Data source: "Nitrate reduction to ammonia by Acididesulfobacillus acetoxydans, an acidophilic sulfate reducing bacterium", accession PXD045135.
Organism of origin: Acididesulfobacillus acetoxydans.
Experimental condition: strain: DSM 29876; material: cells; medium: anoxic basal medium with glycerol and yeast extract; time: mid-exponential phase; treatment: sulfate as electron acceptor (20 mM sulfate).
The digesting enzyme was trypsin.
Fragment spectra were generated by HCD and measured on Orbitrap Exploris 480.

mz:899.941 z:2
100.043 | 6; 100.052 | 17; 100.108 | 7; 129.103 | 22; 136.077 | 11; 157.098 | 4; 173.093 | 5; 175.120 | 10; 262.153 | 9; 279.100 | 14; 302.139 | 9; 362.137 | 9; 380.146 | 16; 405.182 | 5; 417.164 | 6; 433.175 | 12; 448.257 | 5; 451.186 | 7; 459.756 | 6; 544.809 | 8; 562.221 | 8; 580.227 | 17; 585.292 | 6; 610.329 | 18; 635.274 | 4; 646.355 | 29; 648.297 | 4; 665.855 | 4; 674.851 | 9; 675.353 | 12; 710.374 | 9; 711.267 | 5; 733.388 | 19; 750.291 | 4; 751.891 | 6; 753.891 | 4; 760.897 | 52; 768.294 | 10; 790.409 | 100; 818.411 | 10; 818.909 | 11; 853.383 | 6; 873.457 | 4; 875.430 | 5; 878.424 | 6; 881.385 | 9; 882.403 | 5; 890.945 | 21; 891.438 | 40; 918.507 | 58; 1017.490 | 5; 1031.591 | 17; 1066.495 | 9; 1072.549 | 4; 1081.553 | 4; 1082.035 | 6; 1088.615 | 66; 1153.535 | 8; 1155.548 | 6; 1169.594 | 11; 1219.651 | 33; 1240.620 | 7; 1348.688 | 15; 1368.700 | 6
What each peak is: 136.077 imm Y, 173.093 int. TA, 175.120 y1+, 262.153 y2+, 279.100 b2+, 302.139 int. TAE, 362.137 b3-H2O+, 380.146 b3+, 417.164 int. DTAE, 433.175 b4-H2O+, 448.257 y4+, 451.186 b4+, 459.756 y9++, 544.809 y11++, 562.221 b5-H2O+, 580.227 b5+, 610.329 y12++, 646.355 y6+, 665.855 y13-H2O++, 674.851 y13++, 675.353 y13++ M+1, 710.374 y14++, 711.267 b6+, 733.388 y7+, 750.291 b7-H2O+, 751.891 y15-H2O++, 760.897 y15++, 768.294 b7+, 790.409 y8+, 818.411 y16++, 818.909 y16++ M+1, 853.383 a8+, 881.385 b8+, 890.945 parent-H2O++, 891.438 parent-NH3++, 918.507 y9+, 1031.591 y10+, 1066.495 b10+, 1088.615 y11+, 1153.535 b11+, 1219.651 y12+, 1348.688 y13+
Potential peptides: {"YDTAEMGLKGSPTSVSR": 0.99}
Modified residues: none
Chemical formula: C75H123N21O28S
Calculated monoisotopic mass: 1797.8567 Da
Backbone bonds with an ion: 14 of 16
Species: Acididesulfobacillus acetoxydans
Cleavage: one end was not made by the enzyme